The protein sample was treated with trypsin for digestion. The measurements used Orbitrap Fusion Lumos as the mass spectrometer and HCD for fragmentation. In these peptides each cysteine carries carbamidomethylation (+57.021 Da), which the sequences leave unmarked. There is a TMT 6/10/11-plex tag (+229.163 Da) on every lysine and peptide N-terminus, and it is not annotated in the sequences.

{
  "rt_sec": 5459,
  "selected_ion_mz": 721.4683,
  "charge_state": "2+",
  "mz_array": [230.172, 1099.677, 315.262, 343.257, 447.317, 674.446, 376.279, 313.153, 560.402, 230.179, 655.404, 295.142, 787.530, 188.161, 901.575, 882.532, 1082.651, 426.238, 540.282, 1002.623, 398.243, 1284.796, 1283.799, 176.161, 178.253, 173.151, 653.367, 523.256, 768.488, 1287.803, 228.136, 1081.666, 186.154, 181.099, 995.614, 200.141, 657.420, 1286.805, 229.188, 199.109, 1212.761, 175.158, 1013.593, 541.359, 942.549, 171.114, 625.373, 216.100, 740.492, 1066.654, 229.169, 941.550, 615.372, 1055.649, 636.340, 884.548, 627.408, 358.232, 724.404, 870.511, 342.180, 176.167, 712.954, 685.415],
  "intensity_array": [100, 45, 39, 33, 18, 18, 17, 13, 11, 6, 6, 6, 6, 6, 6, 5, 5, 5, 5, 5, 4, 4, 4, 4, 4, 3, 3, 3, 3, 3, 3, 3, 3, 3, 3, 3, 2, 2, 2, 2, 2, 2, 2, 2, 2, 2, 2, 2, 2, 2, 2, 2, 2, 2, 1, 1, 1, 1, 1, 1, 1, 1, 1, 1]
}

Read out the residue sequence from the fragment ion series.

The precursor m/z of 721.4683 at charge 2+ translates to a neutral mass of 1440.922 Da.

y ions, from the C-terminus, starting at water plus a proton (19.018):
y1 376.279: +357.261 = K(+229.16)
y2 447.317: +71.038 = A
y3 560.402: +113.085 = L/I
y4 674.446: +114.044 = N
y5 787.530: +113.084 = L/I
y6 901.575: +114.045 = N
y7 1002.623: +101.048 = T
y8 1099.677: +97.054 = P
Last y ion to whole peptide (MH+): 342.25 = L/I with the terminal +229.16

b series, read from the N-terminus, beginning at a proton (1.007):
b1 343.257: +342.250 = L/I with the terminal +229.16
b3 541.359: +198.102 = a gap, perhaps P + T
b4 655.404: +114.045 = N
b5 768.488: +113.084 = L/I
b6 882.532: +114.044 = N
b7 995.614: +113.082 = L/I
b8 1066.654: +71.040 = A
End of the b ladder to MH+ - H2O: 357.26 = K(+229.16)

The match is the peptide IPTNINLAK. Its calculated mass is 1440.907 Da. These steps cannot tell L from I.

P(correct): 0.99
Marked peaks: 171.11 [int. PT-CO] | 181.10 [int. PT-H2O] | 199.11 [int. PT] | 200.14 [int. NI-CO] | 216.10 [int. TN] | 228.14 [int. NI] | 230.17 [whole tag] | 295.14 [int. PTN-H2O] | 313.15 [int. PTN] | 315.26 [a1] | 342.18 [int. NIN] | 343.26 [b1] | 376.28 [y1] | 426.24 [int. PTNI] | 447.32 [y2] | 540.28 [int. PTNIN] | 541.36 [b3] | 560.40 [y3] | 627.41 [a4] | 653.37 [int. PTNINL] | 655.40 [b4] | 657.42 [y4-NH3] | 674.45 [y4] | 712.95 [parent-NH3(2+)] | 740.49 [a5] | 768.49 [b5] | 787.53 [y5] | 882.53 [b6] | 884.55 [y6-NH3] | 901.58 [y6] | 995.61 [b7] | 1002.62 [y7] | 1066.65 [b8] | 1081.67 [y8-H2O] | 1082.65 [y8-NH3] | 1099.68 [y8]